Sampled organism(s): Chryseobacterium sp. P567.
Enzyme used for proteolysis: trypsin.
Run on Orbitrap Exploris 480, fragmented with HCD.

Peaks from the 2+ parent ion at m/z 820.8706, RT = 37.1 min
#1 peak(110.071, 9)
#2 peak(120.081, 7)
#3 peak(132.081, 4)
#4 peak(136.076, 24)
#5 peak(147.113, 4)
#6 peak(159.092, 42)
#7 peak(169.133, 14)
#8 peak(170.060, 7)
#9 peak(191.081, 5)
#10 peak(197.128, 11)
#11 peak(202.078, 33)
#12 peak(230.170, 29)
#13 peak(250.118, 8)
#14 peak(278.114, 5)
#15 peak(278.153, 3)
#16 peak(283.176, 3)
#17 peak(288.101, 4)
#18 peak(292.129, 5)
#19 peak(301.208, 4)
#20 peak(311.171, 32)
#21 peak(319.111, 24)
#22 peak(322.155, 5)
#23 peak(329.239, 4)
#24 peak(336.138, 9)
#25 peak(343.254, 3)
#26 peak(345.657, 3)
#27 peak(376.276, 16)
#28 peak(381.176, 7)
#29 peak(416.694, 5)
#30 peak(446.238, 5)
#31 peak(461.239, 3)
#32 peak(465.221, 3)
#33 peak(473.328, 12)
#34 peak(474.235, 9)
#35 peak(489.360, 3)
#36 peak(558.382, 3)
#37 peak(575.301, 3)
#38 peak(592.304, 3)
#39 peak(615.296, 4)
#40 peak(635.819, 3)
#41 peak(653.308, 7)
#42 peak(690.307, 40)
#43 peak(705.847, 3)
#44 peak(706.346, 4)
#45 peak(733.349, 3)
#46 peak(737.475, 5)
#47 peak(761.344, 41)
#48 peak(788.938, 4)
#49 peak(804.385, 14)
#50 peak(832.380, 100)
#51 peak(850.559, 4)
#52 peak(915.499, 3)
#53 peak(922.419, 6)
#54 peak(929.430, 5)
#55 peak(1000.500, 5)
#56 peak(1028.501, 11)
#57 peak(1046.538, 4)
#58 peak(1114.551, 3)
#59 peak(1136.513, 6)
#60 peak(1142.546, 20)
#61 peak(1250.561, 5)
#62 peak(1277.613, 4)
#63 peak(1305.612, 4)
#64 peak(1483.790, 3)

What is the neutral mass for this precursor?
With 1.00728 as the proton mass, (m/z − 1.00728) × 2 = 1639.727 Da.

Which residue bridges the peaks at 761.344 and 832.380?
Difference 71.036, in line with alanine (A) (residue mass 71.037).

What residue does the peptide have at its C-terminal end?
Methionine [M].

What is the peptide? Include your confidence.
(tmt)-AC(cam)NDAAPVNYWM
Conf.: very high, 99%

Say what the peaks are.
{"y2": 336.138, "b1": 301.208, "b2": 461.239, "b4": 690.307, "b5": 761.344, "b6": 832.380, "b7": 929.430, "b8": 1028.501, "b9": 1142.546, "b10": 1305.612, "a5": 733.349, "a6": 804.385, "a9": 1114.551, "a10": 1277.613, "internal PV-CO": 169.133, "internal PV": 197.128, "internal NY-CO": 250.118, "internal NY": 278.114, "internal PVN": 311.171, "internal PVNY": 474.235, "imm(Y)": 136.076, "imm(W)": 159.092, "intact tag": 230.170}

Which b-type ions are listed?
b1, b2, b4, b5, b6, b7, b8, b9 and b10.

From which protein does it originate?
Cysteine--tRNA ligase (cysS, A0A411DND7, Chryseobacterium indologenes), residues 260 to 271.